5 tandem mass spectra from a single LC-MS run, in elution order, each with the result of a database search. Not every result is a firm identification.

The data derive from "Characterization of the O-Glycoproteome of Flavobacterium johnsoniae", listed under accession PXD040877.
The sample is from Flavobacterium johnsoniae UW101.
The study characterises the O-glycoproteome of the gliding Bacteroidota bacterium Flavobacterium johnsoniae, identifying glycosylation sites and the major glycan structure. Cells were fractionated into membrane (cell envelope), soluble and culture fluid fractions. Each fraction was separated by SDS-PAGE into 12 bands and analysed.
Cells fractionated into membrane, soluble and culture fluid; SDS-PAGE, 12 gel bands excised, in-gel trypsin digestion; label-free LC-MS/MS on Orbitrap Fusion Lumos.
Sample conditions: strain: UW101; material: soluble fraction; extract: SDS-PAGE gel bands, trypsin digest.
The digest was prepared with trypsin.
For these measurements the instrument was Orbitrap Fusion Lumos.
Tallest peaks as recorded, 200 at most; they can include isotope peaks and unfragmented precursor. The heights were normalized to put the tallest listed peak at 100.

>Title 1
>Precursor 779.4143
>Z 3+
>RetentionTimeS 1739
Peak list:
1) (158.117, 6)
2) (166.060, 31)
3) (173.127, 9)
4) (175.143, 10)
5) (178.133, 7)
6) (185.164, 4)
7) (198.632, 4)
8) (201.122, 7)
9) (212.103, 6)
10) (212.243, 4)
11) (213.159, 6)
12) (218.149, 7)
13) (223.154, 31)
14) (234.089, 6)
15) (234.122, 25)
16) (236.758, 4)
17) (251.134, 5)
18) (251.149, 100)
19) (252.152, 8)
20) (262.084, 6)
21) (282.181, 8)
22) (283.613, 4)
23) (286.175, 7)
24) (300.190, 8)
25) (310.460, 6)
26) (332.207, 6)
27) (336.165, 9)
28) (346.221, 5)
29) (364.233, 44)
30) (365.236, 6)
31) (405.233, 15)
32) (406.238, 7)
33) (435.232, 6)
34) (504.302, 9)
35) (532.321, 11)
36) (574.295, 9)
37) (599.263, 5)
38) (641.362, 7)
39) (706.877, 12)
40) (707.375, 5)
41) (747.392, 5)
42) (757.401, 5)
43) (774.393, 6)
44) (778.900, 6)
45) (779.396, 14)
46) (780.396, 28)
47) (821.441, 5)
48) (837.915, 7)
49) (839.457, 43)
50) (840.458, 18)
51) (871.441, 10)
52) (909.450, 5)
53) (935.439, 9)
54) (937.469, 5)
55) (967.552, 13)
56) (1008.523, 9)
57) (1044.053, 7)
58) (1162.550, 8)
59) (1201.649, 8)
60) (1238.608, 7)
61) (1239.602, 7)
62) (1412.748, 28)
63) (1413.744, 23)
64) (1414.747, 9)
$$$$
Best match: unknown

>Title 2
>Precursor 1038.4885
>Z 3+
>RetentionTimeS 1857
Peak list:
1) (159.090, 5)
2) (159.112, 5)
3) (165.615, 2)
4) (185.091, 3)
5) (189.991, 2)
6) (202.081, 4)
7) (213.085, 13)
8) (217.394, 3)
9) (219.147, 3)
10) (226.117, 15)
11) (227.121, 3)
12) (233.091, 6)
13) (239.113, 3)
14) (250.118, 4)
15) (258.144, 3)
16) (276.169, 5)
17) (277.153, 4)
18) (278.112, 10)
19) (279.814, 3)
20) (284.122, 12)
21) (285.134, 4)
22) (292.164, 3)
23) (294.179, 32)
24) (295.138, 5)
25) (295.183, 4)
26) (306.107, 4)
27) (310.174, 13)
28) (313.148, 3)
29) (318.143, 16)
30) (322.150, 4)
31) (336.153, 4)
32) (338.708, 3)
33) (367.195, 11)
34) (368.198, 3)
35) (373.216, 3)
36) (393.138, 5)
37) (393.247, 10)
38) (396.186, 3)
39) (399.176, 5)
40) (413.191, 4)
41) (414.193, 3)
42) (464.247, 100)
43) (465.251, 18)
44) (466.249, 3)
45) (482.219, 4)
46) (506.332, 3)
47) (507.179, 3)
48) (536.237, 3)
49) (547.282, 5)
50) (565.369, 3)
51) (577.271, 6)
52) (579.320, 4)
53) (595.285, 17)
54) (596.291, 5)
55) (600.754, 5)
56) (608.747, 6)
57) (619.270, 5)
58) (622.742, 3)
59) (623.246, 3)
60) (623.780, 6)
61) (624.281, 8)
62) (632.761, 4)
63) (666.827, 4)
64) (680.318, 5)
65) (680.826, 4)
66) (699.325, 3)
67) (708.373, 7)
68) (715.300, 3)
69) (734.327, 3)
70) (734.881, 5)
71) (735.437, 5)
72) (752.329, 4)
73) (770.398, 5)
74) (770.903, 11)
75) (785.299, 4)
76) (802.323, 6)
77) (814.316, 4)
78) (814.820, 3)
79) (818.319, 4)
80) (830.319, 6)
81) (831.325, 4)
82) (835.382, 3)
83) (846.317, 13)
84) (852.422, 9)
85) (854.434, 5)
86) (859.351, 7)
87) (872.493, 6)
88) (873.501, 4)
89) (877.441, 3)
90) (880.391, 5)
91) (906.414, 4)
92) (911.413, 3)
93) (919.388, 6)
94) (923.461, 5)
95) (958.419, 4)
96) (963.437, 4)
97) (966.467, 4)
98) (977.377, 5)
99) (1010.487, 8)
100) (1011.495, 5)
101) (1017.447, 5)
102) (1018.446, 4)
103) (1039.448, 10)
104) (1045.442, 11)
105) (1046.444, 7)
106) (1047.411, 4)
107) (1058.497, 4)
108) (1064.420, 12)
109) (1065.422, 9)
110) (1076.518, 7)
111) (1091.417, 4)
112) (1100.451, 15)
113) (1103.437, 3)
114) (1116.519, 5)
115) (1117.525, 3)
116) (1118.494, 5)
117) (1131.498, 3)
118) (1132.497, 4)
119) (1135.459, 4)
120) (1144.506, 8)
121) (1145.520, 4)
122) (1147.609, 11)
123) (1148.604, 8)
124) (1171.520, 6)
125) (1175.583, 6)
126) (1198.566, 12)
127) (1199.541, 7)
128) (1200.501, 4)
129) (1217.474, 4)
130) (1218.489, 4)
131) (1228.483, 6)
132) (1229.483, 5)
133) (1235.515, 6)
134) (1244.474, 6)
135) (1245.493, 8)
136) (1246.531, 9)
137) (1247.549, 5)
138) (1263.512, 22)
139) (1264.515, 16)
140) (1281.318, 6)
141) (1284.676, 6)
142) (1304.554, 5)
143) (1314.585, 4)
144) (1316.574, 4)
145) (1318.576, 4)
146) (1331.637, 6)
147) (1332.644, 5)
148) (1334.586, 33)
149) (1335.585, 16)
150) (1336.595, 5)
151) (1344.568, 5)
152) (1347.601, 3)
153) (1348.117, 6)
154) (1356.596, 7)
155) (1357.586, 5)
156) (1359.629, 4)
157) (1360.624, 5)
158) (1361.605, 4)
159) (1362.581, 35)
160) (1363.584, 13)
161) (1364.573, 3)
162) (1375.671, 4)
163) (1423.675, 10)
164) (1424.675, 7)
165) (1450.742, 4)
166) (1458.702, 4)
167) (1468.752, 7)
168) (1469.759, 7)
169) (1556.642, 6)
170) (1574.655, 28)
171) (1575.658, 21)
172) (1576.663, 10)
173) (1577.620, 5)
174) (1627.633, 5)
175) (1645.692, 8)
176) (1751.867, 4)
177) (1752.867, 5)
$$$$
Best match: W(diox)SVSGDREDAAGVPDAPSHFQHTAGLVFK
How sure: toss-up, 40%
Assigned peaks:
294.179: y2
393.247: y3
506.332: y4
735.437: y7
872.493: y8
1147.609: y10
1284.676: y11
1468.752: y13
734.881: y13²⁺
770.398: y14²⁺
1751.867: y16
306.107: b2
1064.420: b9
1135.459: b10
1263.512: b12
1362.581: b13
1574.655: b15
1645.692: b16
1304.554: b25²⁺
276.169: y2-H2O
277.153: y2-NH3
1450.742: y13-H2O
1047.411: b9-NH3
1245.493: b12-H2O
623.246: b12-H2O²⁺
1344.568: b13-H2O
1556.642: b15-H2O
278.112: a2
1235.515: a12
1334.586: a13
284.122: PDA internal
322.150: PSH internal
413.191: HFQ internal
734.327: PSHFQH internal
159.090: imm(W)
295.183: y2 isotope
873.501: y8 isotope
1065.422: b9 isotope
1148.604: y10 isotope
1264.515: b12 isotope
1335.585: a13 isotope
1336.595: a13 2nd isotope
1363.584: b13 isotope
1469.759: y13 isotope
1575.658: b15 isotope
1576.663: b15 2nd isotope
1752.867: y16 isotope

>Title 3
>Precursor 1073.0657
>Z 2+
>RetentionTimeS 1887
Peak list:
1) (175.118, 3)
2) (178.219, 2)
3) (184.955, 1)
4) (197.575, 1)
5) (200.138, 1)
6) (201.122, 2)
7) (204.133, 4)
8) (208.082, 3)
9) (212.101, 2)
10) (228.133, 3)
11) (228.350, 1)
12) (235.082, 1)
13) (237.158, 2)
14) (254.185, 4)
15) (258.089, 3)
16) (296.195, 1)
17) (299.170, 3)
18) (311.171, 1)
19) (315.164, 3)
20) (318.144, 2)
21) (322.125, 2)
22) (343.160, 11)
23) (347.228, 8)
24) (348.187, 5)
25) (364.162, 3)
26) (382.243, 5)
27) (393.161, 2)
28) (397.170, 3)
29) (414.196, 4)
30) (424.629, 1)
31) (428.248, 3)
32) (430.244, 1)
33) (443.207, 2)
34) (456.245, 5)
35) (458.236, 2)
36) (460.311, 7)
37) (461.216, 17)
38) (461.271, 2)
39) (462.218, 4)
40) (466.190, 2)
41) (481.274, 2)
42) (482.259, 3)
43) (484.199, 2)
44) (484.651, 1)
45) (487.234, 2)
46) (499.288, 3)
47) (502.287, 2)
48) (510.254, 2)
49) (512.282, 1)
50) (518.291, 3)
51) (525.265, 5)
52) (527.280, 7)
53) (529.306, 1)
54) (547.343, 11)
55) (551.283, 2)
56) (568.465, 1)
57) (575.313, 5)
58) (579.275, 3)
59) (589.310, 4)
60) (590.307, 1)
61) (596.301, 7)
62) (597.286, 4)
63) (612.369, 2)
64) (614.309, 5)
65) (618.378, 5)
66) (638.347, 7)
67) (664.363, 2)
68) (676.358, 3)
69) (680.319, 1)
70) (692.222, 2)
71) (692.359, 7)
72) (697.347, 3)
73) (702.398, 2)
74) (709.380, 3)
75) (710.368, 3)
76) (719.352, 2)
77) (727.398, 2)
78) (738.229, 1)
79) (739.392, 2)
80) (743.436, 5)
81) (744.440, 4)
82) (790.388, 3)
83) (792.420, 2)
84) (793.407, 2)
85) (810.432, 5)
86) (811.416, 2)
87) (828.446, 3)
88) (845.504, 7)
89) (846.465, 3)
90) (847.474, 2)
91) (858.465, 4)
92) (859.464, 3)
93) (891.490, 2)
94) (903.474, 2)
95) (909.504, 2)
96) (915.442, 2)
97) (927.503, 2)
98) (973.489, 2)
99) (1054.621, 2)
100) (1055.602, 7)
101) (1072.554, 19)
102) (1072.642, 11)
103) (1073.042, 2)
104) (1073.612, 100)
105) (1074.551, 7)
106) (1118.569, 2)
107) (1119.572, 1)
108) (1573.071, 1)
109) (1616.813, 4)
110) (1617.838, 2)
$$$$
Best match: (+26)-VKQFPNSTVSITDIKPC(cam)GK
How sure: likely, 80%
Assigned peaks:
204.133: y2
364.162: y3
461.216: y4
589.310: y5
702.398: y6
1616.813: y15
254.185: b2
382.243: b3
529.306: b4
891.490: b16²⁺
443.207: y4-H2O
551.283: y10-NH3²⁺
237.158: b2-NH3
512.282: b4-NH3
462.218: y4 isotope

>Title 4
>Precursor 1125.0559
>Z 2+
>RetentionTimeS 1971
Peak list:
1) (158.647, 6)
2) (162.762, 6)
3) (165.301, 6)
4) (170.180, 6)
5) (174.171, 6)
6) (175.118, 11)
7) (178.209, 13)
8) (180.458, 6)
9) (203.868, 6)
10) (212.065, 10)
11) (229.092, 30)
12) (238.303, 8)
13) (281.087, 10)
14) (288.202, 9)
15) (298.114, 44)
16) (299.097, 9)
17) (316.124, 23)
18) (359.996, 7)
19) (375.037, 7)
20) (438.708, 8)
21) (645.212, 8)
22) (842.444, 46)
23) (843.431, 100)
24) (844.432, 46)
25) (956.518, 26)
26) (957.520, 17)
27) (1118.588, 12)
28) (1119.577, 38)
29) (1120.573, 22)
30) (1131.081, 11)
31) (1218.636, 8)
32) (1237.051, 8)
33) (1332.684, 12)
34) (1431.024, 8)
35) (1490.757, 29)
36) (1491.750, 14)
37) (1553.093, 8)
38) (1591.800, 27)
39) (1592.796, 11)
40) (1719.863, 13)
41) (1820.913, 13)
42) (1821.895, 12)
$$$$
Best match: NNSITQTGTNVYLPQN(deam)SQLR
How sure: toss-up, 50%
Other possibilities: NNSITQTGTNVYLPQNSQ(deam)LR [long shot, 25%]; NNSITQTGTNVYLPQ(deam)NSQLR [long shot, 20%]
Assigned peaks for the first candidate:
175.118: y1
288.202: y2
843.431: y7
956.518: y8
1119.577: y9
1218.636: y10
1332.684: y11
1490.757: y13
1591.800: y14
1719.863: y15
1820.913: y16
229.092: b2
316.124: b3
212.065: b2-NH3
298.114: b3-H2O
299.097: b3-NH3
844.432: y7 isotope
957.520: y8 isotope
1120.573: y9 isotope
1491.750: y13 isotope
1592.796: y14 isotope

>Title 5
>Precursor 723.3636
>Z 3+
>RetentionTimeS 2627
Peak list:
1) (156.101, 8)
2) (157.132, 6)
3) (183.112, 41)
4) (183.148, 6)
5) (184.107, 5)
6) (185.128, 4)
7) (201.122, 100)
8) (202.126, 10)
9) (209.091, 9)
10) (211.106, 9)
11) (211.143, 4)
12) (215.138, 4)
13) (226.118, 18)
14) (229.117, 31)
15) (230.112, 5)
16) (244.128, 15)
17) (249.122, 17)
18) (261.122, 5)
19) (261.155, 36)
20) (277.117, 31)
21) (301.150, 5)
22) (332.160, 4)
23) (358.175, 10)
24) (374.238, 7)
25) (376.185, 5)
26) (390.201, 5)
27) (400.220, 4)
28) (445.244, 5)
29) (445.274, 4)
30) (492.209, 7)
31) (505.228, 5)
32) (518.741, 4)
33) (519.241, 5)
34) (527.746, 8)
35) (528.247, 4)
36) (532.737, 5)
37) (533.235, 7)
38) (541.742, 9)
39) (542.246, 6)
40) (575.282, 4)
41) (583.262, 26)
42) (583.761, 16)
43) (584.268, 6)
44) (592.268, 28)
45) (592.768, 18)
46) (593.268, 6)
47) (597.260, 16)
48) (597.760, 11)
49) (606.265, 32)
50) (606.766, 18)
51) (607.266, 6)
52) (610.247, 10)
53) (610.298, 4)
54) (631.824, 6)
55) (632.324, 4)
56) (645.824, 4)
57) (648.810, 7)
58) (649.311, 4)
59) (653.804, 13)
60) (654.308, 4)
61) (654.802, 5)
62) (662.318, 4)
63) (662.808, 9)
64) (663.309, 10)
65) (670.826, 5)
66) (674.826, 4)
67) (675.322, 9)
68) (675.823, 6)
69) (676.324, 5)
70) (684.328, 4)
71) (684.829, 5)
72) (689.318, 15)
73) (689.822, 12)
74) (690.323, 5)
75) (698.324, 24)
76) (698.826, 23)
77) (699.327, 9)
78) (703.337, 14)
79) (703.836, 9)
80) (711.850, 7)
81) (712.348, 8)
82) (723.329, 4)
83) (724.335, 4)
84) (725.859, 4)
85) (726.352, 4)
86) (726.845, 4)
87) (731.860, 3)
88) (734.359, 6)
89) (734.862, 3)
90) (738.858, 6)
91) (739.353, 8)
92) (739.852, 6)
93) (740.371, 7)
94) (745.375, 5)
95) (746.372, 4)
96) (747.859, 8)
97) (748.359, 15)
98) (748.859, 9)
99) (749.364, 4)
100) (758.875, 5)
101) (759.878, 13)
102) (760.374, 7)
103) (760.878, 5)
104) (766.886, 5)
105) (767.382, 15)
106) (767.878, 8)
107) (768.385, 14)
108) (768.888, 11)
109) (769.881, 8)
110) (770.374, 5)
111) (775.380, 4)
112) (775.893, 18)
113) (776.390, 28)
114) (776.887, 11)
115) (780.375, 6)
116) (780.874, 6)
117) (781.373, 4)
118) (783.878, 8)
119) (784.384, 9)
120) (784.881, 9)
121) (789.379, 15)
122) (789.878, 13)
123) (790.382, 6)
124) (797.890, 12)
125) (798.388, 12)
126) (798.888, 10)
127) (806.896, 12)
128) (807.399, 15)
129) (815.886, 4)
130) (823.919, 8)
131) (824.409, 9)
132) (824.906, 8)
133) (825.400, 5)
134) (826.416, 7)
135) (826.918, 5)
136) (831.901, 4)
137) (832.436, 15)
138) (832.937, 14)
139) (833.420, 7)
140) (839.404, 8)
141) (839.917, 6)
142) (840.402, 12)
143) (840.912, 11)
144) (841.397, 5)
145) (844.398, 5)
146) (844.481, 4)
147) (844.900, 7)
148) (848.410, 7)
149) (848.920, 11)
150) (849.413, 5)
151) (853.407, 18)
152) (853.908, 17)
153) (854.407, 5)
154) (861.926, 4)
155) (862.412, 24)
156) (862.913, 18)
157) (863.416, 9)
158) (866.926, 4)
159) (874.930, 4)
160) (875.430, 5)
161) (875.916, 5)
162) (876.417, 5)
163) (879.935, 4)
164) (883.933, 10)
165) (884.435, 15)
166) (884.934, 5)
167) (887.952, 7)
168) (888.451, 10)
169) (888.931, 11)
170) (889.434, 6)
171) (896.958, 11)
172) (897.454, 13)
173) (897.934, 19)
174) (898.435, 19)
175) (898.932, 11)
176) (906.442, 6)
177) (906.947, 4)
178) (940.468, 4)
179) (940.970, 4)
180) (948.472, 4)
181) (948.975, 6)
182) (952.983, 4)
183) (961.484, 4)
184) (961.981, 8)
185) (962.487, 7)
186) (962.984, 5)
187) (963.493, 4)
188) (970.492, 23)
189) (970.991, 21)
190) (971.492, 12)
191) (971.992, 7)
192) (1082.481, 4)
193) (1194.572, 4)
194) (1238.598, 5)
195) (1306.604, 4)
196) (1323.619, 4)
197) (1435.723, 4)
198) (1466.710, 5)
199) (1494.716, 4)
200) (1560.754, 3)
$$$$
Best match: EVFEIALQNEIAVTQAINK, carrying a calcium ion in place of two protons (+37.947 Da) at an undetermined site
How sure: toss-up, 40%
Assigned peaks:
261.155: y2
374.238: y3
445.274: y4
844.481: y8
1238.598: y11
740.371: y13²⁺
775.893: y14²⁺
832.436: y15²⁺
896.958: y16²⁺
970.492: y17²⁺
229.117: b2
376.185: b3
505.228: b4
1494.716: b13
244.128: y2-NH3
674.826: y12-H2O²⁺
675.322: y12-NH3²⁺
731.860: y13-NH3²⁺
766.886: y14-H2O²⁺
767.382: y14-NH3²⁺
823.919: y15-NH3²⁺
887.952: y16-H2O²⁺
961.484: y17-H2O²⁺
961.981: y17-NH3²⁺
211.106: b2-H2O
358.175: b3-H2O
1306.604: b11-H2O
201.122: a2
1466.710: a13
301.150: TQA internal
390.201: FEI internal
400.220: AVTQ internal
202.126: a2 isotope
675.823: y12-NH3²⁺ isotope
676.324: y12-NH3²⁺ 2nd isotope
767.878: y14-NH3²⁺ isotope
768.385: y14-NH3²⁺ 2nd isotope
768.888: y14-NH3²⁺ 3rd isotope
776.390: y14²⁺ isotope
776.887: y14²⁺ 2nd isotope
832.937: y15²⁺ isotope
888.451: y16-H2O²⁺ isotope
897.454: y16²⁺ isotope
962.487: y17-NH3²⁺ isotope
962.984: y17-NH3²⁺ 2nd isotope
963.493: y17-NH3²⁺ 3rd isotope
970.991: y17²⁺ isotope
971.492: y17²⁺ 2nd isotope
971.992: y17²⁺ 3rd isotope